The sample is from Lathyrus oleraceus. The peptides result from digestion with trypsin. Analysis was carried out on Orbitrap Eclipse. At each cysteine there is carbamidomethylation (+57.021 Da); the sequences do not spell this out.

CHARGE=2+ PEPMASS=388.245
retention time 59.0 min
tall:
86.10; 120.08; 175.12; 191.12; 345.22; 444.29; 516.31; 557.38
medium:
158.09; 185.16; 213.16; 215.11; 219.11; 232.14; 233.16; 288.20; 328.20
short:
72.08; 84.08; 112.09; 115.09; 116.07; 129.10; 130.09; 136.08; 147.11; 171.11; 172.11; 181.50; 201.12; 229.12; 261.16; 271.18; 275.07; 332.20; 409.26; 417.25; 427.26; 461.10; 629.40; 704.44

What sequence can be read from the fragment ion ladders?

Precursor (2+) at m/z 388.245: neutral mass 774.475 Da.

We read the y series from the C-terminus, starting from water plus a proton (19.018):
y1 175.12: +156.10 = R
y2 232.14: +57.02 = G
y3 345.22: +113.08 = L/I
y4 444.29: +99.07 = V
y5 557.38: +113.09 = L/I
y6 704.44: +147.06 = F
Subtract the last y ion from the whole peptide (MH+): 71.04 = A

The b-ion series, read from the N-terminus, with a start of 1.007 (one proton):
b2 219.11: +218.10 = a gap that may be A + F (this step gives no order)
b3 332.20: +113.09 = L/I

matched_peptide = AFLVIGR; calculated_mass = 774.475 Da. Caveat: nothing in these steps tells L from I.

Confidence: 99%
Fragment annotation:
72.08  immonium V
86.10  immonium L/I
112.09  immonium R-NH3
120.08  immonium F
158.09  y1-NH3
171.11  internal-IG
175.12  y1
185.16  internal-LV-CO
191.12  a2
213.16  internal-LV
215.11  y2-NH3
219.11  b2
232.14  y2
233.16  internal-FL-CO
261.16  internal-FL
328.20  y3-NH3
332.20  b3
345.22  y3
427.26  y4-NH3
444.29  y4
557.38  y5
704.44  y6